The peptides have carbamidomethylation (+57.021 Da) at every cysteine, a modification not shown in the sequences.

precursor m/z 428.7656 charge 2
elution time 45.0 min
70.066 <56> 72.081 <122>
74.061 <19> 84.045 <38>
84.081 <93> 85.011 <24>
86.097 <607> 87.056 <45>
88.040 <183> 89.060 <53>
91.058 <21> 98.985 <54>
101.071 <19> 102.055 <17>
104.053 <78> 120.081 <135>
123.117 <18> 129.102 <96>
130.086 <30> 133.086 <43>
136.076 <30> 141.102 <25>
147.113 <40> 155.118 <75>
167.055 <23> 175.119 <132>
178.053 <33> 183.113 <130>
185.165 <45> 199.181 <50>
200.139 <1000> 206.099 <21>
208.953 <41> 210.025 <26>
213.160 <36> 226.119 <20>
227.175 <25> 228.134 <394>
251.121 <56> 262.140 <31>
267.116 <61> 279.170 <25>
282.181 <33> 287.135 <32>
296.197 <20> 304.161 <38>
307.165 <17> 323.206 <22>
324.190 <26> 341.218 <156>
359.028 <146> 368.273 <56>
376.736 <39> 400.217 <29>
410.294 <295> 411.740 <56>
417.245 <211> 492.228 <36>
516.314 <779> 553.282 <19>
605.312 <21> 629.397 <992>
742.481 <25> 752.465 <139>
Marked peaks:
84.045: imm. Q-NH3
84.081: imm. K-NH3
86.097: imm. L/I
87.056: a1
101.071: imm. Q
129.102: y1-H2O
130.086: y1-NH3
147.113: y1
199.181: internal-II-CO
200.139: a2
227.175: internal-II
228.134: b2
323.206: b3-H2O
324.190: b3-NH3
341.218: b3
516.314: y4
629.397: y5
742.481: y6
Call: NIIQQLK (uncertain) or NILQQIK (uncertain)
The sequence fits with Ile and with Leu.
Neutral mass: 855.517 Da

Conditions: Sample: Homo sapiens. The study asks how the E3 ubiquitin ligase SMURF2 binds, ubiquitinates and regulates the transcriptional corepressor KAP1. FLAG-KAP1 was co-expressed in HEK293T cells with wild-type SMURF2, catalytically inactive SMURF2 (CG) or an empty MYC vector. FLAG-KAP1 complexes were immunoprecipitated and analysed by mass spectrometry to define the KAP1 interactome and its ubiquitination. Experimental condition: strain: HEK293T; material: cells; genotype: FLAG-KAP1 overexpression. The enzyme used for digestion was trypsin. These are HCD spectra acquired on Q Exactive.